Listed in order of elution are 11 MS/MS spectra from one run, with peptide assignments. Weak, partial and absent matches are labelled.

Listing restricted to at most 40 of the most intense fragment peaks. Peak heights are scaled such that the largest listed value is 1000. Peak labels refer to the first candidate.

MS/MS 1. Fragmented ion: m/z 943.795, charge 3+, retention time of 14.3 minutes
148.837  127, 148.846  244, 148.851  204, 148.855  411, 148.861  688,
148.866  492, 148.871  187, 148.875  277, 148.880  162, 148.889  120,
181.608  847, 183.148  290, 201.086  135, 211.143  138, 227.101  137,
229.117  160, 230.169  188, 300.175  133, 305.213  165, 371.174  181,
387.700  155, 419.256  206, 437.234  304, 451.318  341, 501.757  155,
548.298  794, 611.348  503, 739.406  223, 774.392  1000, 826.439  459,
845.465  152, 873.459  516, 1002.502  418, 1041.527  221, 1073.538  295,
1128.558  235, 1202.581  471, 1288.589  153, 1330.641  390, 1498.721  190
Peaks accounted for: 774.39 b4; 548.30 b2; 873.46 b5; 611.35 y2; 1202.58 b8; 826.44 y4; 1002.50 b6; 1330.64 b9; 451.32 y1; 1073.54 b7; 183.15 int(PL-CO); 1128.56 y7; 739.41 y3; 1041.53 y6; 419.26 b1; 1498.72 y10; 371.17 int(PLC[+57.0215]); 305.21 tag ion; 229.12 int(EV); 1288.59 y8; 845.47 a5; 211.14 int(PL); 227.10 int(EP); 201.09 int(EA)
Putative peptide: [+304.2071]-NEPEVEAEQPLC[+57.0215]SSQSQC[+57.0215]K[+304.2071] isolated at M+1, very strong

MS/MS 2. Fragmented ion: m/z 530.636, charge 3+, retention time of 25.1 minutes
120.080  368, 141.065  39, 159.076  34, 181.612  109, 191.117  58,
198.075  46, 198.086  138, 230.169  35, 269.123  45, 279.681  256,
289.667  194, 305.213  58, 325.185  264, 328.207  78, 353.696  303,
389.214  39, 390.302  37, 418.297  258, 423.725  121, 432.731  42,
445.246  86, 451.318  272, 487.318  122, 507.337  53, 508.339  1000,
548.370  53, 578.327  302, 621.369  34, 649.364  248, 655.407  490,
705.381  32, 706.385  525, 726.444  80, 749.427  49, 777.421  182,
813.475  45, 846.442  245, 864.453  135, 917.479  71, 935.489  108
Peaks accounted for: 508.34 y2; 706.39 b4; 655.41 y3; 120.08 F immonium; 578.33 b2; 451.32 y1; 418.30 b1; 649.36 b3; 846.44 b6-H2O; 777.42 b5; 864.45 b6; 935.49 b7; 726.44 y4; 328.21 y3(2+); 917.48 b7-H2O; 305.21 tag ion; 749.43 a5; 813.48 y5; 141.07 int(AS-H2O); 390.30 a1; 621.37 a3; 159.08 int(AS)
Putative peptide: [+304.2071]-IC[+57.0215]AGASAFGK[+304.2071], very strong

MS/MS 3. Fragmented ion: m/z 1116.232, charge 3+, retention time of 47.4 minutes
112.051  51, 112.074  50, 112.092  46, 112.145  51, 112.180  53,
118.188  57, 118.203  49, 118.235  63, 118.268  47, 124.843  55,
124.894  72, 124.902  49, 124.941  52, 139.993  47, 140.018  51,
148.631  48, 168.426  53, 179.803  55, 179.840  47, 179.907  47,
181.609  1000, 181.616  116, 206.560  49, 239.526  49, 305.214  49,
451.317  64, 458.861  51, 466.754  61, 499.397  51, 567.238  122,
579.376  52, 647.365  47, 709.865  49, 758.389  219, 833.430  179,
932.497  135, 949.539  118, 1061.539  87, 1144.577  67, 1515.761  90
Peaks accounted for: 758.39 y10(2+); 833.43 b6; 932.50 b7; 567.24 int(PPQED); 949.54 y5; 1515.76 y10; 1061.54 b8; 1144.58 b9-H2O; 451.32 y1; 579.38 y2; 305.21 tag ion; 709.87 y9(2+); 647.37 b4
Putative peptide: [+304.2071]-VGAN[+0.9840]GEVETLEQGELPPQEDPSWQK[+304.2071], strong

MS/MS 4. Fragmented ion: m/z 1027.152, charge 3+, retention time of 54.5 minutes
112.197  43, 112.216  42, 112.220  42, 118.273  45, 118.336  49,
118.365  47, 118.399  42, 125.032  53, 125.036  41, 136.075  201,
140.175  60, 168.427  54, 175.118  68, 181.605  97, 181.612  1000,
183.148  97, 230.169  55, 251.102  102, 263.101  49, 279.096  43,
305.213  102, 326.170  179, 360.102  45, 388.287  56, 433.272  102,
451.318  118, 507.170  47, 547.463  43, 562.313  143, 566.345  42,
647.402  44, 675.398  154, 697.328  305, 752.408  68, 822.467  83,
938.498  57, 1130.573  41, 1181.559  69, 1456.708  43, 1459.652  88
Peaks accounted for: 136.08 Y immonium; 326.17 int(PLD); 675.40 b3; 562.31 b2; 451.32 y1; 433.27 b1; 305.21 tag ion; 1459.65 b9; 822.47 b4; 1181.56 b7; 752.41 y4; 507.17 int(FDED); 360.10 int(DED); 647.40 a3; 566.35 y2
Putative peptide: [+304.2071]-QELFDEDYDYPLDYNTGEDK[+304.2071] isolated at M+2, very strong

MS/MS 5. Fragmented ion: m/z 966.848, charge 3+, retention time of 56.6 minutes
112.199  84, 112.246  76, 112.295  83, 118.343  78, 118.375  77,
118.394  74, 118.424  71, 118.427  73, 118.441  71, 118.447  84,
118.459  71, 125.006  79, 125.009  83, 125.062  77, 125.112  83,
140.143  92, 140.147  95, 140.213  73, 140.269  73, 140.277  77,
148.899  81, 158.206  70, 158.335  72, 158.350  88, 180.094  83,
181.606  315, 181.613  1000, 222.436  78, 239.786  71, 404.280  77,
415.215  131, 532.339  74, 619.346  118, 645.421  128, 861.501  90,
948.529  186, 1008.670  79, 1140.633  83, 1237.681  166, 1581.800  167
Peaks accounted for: 948.53 b6; 1581.80 y14; 1237.68 y11; 415.22 int(ETAL); 645.42 b3; 619.35 y11(2+); 861.50 b5; 1140.63 y10; 404.28 b1; 532.34 b2
Putative peptide: [+304.2071]-VQLSESPASLPSC[+57.0215]PPVETALINQR isolated at M+1, strong

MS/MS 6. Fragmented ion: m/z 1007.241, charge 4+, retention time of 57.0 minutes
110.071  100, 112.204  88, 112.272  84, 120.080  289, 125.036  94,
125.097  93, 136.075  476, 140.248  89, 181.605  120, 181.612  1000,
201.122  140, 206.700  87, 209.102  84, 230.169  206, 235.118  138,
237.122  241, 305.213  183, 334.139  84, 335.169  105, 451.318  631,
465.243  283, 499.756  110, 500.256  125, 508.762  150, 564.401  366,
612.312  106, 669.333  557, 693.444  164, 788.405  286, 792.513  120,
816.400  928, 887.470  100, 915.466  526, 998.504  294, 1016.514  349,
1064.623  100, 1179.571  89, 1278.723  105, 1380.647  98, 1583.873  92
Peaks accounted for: 816.40 b4; 451.32 y1; 669.33 b3; 915.47 b5; 136.08 Y immonium; 564.40 y2; 1016.51 b6; 998.50 b6-H2O; 120.08 F immonium; 788.41 a4; 465.24 b1; 305.21 tag ion; 693.44 y3; 201.12 int(VT); 235.12 int(PH); 792.51 y4; 612.31 b2; 1278.72 y9; 110.07 H immonium; 887.47 a5; 1064.62 y7; 1380.65 b9; 1583.87 y12; 1179.57 b7; 209.10 int(HA)
Putative peptide: [+304.2071]-C[+57.0215]FGFVTYSNVEEADAAM[+15.9949]AASPHAVDGNTVELK[+304.2071] isolated at M+1, strong

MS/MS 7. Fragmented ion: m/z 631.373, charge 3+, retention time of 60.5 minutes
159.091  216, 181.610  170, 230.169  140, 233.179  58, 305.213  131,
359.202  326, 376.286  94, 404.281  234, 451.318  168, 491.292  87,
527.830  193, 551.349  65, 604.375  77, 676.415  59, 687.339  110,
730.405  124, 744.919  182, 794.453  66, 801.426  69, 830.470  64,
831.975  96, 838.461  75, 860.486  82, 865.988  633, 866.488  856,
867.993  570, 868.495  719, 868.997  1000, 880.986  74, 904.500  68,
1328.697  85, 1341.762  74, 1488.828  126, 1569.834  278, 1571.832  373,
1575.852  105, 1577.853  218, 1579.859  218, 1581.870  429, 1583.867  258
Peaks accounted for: none made
Putative peptide: unknown

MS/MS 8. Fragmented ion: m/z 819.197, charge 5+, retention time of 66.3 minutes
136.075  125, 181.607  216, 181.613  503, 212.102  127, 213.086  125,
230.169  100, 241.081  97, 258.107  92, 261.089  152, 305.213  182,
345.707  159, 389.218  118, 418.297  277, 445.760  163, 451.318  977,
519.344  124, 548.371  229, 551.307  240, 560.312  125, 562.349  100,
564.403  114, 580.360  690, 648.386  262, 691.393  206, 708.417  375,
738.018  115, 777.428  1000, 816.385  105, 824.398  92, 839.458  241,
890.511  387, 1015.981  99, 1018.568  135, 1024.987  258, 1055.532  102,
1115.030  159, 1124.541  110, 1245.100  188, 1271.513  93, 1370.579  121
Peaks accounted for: 777.43 b4; 451.32 y1; 580.36 y2; 890.51 b5; 708.42 y3; 418.30 b1; 648.39 b3; 1024.99 b15(2+); 839.46 y4; 691.39 y3-NH3; 1245.10 b19(2+); 305.21 tag ion; 345.71 y3-H2O(2+); 1115.03 b17-H2O(2+); 261.09 int(ME); 1018.57 b6; 212.10 int(NP); 136.08 Y immonium; 519.34 b2; 1055.53 y6; 562.35 y2-H2O; 1015.98 b15-H2O(2+); 258.11 int(QE)
Putative peptide: [+304.2071]-LTEELQTVEN[+0.9840]GYHDNPTLEVMETSSEMQEK[+304.2071] isolated at M+1, moderate; [+304.2071]-LTEELQTVENGYHDN[+0.9840]PTLEVMETSSEMQEK[+304.2071] isolated at M+1, very weak

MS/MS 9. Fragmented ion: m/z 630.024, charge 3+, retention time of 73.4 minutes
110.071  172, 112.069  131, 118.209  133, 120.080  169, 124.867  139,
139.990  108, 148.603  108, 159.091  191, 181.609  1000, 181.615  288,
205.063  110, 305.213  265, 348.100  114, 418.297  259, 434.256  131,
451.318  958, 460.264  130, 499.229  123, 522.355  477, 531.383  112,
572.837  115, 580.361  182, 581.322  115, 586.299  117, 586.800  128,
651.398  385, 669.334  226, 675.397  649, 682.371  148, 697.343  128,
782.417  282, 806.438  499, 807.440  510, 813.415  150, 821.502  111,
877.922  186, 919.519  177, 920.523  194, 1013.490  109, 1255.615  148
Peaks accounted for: 451.32 y1; 675.40 b3; 807.44 b4 isotope; 806.44 b4; 522.36 y2; 651.40 y3; 305.21 tag ion; 418.30 b1; 920.52 b5 isotope; 919.52 b5; 821.50 y5
Putative peptide: [+304.2071]-LQEMLM[+15.9949]GLEAK[+304.2071] isolated at M+1, very strong

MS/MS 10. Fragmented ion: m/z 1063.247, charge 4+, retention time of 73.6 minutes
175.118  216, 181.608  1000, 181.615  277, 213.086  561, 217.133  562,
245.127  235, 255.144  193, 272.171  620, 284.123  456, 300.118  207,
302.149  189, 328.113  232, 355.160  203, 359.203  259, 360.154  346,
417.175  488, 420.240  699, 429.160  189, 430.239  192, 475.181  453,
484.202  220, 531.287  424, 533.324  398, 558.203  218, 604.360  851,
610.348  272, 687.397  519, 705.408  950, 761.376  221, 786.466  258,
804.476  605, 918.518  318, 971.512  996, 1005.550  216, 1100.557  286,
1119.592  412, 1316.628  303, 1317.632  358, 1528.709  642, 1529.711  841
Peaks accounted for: 971.51 y9; 705.41 b4; 604.36 b3; 1529.71 y14 isotope; 420.24 b1; 1528.71 y14; 272.17 y2; 804.48 b5; 217.13 int(PF-CO); 213.09 int(DP); 687.40 b4-H2O; 417.18 int(PFGD); 284.12 int(PDA); 475.18 int(PFDD); 531.29 y5; 1119.59 b8; 533.32 b2; 1317.63 y12 isotope; 360.15 int(PFD); 918.52 b6; 1316.63 y12; 1100.56 y10; 359.20 y3; 786.47 b5-H2O; 245.13 int(PF); 328.11 int(DDP); 761.38 y7; 484.20 int(PDAAE); 558.20 int(PDSEE); 1005.55 b7; 175.12 y1; 300.12 int(PDS); 355.16 int(PDAA); 255.14 y2-NH3; 430.24 y4; 429.16 int(PDSE); 302.15 int(PFG)
Putative peptide: [+304.2071]-DLATVNSNPFDDPDAAELNPFGDPDSEEPITETASPR isolated at M+2, very strong

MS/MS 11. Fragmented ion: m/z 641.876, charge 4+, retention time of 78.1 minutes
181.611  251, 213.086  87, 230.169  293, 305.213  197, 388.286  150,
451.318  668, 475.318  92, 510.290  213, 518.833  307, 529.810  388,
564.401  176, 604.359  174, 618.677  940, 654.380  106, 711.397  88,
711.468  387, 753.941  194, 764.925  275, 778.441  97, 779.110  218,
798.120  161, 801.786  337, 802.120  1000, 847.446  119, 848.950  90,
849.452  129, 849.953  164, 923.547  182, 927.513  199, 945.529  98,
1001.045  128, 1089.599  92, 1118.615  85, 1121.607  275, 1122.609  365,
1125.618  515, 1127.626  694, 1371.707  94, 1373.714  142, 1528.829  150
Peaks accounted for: none made
Putative peptide: unassigned

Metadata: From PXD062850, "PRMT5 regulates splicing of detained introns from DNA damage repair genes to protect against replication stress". Sample source (organism): Homo sapiens. The sample: material: Merkel cell carcinoma cells. The proteins were cleaved with trypsin. Fragmentation by HCD; spectra measured on Orbitrap Eclipse.